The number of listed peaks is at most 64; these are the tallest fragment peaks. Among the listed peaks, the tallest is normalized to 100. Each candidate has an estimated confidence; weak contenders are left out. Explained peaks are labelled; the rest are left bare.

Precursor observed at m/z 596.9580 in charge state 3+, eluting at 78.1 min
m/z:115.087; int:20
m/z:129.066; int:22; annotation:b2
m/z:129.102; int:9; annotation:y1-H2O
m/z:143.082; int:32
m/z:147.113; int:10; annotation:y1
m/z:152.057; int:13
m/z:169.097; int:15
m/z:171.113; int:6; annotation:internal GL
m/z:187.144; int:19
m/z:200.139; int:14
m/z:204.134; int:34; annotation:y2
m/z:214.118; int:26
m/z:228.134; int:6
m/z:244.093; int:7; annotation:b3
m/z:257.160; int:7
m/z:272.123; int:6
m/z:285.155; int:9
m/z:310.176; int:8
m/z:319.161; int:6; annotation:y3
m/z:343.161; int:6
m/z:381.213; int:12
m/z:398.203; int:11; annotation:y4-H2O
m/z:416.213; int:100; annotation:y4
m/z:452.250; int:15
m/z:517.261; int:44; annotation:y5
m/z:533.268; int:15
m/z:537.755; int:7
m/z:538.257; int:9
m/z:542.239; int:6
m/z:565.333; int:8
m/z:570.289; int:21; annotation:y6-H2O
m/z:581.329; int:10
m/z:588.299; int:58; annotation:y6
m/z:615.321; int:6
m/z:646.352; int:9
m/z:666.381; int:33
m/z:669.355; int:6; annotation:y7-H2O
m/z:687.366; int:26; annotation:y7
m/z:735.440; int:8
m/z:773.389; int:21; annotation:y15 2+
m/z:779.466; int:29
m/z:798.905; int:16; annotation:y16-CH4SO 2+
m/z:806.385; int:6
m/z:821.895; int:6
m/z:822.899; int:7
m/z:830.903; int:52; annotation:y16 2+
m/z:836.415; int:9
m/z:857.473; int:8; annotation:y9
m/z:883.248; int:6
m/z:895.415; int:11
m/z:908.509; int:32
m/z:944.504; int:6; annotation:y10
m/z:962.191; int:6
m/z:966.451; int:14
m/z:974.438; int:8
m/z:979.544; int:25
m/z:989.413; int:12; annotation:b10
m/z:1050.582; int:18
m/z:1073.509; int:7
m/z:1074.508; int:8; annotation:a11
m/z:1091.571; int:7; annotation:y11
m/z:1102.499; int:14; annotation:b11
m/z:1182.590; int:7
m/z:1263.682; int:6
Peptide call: GADGM(ox)LHFSGLVATPDGK 0.99
Modified residues: oxidation on M5; Calculated mass: 1787.8512 Da; Matched intensity: 50%; Bonds covered: 13 of 17; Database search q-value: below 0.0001; Taxon: Chlamydomonas reinhardtii; Precursor neutral mass: 1787.852 Da; Order not shown by the fragments: G1-A2, G4-H7

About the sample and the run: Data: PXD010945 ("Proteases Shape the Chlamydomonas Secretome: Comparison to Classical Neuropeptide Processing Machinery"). The sample analysed here came from Chlamydomonas reinhardtii. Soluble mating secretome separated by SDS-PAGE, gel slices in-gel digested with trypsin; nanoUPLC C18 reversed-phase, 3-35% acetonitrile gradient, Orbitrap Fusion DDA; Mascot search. For digestion, trypsin was used. Note that the instrument was Orbitrap Fusion.